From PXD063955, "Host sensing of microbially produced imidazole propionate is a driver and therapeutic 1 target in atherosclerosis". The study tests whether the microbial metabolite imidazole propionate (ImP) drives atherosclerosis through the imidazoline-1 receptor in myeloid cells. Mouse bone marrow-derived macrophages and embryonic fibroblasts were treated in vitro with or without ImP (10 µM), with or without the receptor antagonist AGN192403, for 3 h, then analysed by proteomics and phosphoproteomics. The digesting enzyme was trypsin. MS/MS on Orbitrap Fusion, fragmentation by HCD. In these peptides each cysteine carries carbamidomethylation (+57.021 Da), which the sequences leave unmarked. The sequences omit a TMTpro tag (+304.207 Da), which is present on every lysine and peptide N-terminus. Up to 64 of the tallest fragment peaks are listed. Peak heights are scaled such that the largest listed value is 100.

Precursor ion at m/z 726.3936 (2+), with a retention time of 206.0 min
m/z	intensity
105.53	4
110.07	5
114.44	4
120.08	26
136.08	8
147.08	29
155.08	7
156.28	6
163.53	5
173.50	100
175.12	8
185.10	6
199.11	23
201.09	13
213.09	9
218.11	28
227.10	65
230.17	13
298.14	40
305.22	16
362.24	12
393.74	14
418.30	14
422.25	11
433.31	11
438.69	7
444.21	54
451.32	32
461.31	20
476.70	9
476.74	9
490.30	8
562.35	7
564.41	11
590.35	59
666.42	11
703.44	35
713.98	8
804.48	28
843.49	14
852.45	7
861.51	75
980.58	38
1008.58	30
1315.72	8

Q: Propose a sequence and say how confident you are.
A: GVEITGFPEAQ
Chance of being right: 99%

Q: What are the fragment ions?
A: 120.08 immonium F; 147.08 y1; 199.11 PE-CO internal; 201.09 y2-NH3; 218.11 y2; 227.10 PE internal; 298.14 PEA internal; 305.22 tag ion; 362.24 b1; 433.31 a2; 444.21 y4; 461.31 b2; 562.35 a3; 590.35 b3; 703.44 b4; 804.48 b5; 843.49 b6-H2O; 861.51 b6; 980.58 a7; 1008.58 b7